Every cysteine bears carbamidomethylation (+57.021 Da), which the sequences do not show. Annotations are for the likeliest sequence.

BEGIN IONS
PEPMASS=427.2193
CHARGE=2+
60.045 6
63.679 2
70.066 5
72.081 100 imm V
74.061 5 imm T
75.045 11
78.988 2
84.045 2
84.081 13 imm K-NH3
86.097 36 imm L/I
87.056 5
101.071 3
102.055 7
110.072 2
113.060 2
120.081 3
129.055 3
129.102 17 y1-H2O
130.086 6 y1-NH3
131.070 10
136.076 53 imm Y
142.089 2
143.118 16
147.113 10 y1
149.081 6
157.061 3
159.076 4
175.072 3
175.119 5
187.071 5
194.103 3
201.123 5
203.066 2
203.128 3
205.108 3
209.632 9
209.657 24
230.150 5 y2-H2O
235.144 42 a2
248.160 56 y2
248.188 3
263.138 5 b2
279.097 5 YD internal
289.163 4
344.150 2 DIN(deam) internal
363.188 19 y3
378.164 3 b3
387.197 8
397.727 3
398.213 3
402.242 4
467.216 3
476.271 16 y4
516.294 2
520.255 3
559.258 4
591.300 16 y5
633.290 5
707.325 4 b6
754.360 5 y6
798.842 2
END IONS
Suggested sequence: VYDIN(deam)TK (99%)
Modifications: deamidation on N5; Elemental formula: C38H60N8O14; Calculated monoisotopic mass: 852.4229 Da; Backbone bonds with an ion: 6 of 6; Observed mass: 852.424 Da

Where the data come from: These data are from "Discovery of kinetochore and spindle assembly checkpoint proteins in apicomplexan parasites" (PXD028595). Species sampled: Plasmodium berghei anka. The sample: strain: ANKA; extract: immunoprecipitation (on-bead digest). The mass spectrometer was Q Exactive HF.